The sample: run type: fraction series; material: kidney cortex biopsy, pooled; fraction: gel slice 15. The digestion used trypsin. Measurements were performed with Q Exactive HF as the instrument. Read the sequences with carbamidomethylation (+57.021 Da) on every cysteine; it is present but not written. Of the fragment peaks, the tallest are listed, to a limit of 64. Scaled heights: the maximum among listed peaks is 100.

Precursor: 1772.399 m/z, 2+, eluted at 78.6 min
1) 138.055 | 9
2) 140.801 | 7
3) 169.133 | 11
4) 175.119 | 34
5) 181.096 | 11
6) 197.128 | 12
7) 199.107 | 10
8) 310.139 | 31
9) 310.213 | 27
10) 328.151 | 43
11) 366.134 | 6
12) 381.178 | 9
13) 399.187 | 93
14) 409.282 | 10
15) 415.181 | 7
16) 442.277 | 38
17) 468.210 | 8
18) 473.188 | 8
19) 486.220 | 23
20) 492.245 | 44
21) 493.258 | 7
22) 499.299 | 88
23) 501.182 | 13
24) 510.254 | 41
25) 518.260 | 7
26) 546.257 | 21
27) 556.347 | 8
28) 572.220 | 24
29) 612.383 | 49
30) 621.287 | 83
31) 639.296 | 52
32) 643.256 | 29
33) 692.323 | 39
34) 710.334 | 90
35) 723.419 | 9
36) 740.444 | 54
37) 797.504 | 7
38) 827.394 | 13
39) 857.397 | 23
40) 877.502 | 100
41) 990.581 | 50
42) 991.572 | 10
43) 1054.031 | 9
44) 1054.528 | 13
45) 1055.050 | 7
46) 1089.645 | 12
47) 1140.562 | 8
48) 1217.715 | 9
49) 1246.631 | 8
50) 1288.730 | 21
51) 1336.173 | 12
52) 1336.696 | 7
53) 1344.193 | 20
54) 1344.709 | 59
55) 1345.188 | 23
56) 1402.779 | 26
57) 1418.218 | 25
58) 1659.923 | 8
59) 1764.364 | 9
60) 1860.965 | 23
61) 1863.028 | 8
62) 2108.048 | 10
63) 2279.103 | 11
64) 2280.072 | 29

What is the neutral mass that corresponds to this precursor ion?
Take the m/z, subtract 1.00728, multiply what remains by 2, and you get 3542.783 Da.

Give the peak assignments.
175.119 -> y1 +R; 442.277 -> y4 +PGL; 499.299 -> y5 +G; 612.383 -> y6 +L; 740.444 -> y7 +Q; 877.502 -> y8 +H; 990.581 -> y9 +I; 1089.645 -> y10 +V; 1217.715 -> y11 +Q; 1288.730 -> y12 +A; 1402.779 -> y13 +N; 1659.923 -> y16 +GSL; 1054.031 -> y20++; 2279.103 -> y22 +GD; 1344.193 -> y26++; 510.254 -> b5; 639.296 -> b6 +E; 710.334 -> b7 +A; 857.397 -> b8 +F; 723.419 -> y7-NH3; 492.245 -> b5-H2O; 621.287 -> b6-H2O; 692.323 -> b7-H2O; 197.128 -> a2; 181.096 -> internal PT-H2O; 199.107 -> internal PT; 310.139 -> internal PTE-H2O; 310.213 -> internal PVL; 328.151 -> internal PTE; 399.187 -> internal PTEA; 409.282 -> internal PVLV; 415.181 -> internal SPTE; 546.257 -> internal PTEAF; 1054.528 -> y20++ 13C

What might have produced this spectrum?
[Gln->pyro-Glu]-QLSPTEAFPVLVGDMDNSGSLNAQVIHQLGPGLR
Match confidence: high, 99%

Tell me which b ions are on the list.
b5, b6, b7 and b8.

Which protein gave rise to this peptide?
Mitochondrial import receptor subunit TOM40 homolog (TOMM40, O96008), residues 140 to 173.

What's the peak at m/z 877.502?
m/z 877.502, ion y8, the last 8 residues (HQLGPGLR), charge 1+.

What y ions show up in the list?
y1, y4, y5, y6, y7, y8, y9, y10, y11, y12, y13, y16, y20, y22 and y26.